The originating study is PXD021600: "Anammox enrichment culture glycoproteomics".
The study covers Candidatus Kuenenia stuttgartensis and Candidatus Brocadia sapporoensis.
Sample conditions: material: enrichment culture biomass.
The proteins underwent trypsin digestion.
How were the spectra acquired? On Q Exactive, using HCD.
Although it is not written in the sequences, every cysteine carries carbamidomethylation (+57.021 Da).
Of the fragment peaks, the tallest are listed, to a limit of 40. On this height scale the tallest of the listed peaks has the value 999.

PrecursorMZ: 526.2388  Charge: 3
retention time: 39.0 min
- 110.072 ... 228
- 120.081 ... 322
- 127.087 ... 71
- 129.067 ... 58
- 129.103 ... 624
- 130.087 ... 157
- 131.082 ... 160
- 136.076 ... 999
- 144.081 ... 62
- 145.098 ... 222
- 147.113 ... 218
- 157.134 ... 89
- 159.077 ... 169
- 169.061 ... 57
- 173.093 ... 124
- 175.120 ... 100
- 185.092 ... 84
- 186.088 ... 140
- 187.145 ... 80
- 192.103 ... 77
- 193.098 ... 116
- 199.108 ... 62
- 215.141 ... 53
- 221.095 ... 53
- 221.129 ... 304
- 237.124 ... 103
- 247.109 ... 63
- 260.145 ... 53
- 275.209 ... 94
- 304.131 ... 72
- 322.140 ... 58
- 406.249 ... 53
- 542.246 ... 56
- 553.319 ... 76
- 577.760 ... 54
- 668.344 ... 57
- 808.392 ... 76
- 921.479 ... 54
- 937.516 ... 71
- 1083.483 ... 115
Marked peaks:
120.08 imm. F
129.07 internal-AG
129.10 y1-H2O
130.09 y1-NH3
131.08 a2
136.08 imm. Y
145.10 internal-TA-CO
147.11 y1
159.08 b2
173.09 internal-TA
193.10 internal-GY-CO
221.10 internal-GY
260.15 internal-MK
275.21 y2
304.13 b3-H2O
322.14 b3
406.25 y3
542.25 y9(2+)
553.32 y4
577.76 y10(2+)
668.34 y5
1083.48 y9
Potential peptides:
* TGYTAGN[+0.9840]ENDFMKK (prob. 0.55)
* TGYTAGNEN[+0.9840]DFMKK (prob. 0.40)
Too few site-determining ions to place the modification firmly.
Protein: Nitrite oxidoreductase subunit A (narG, Q1PZD8)
Position in protein: 1124-1137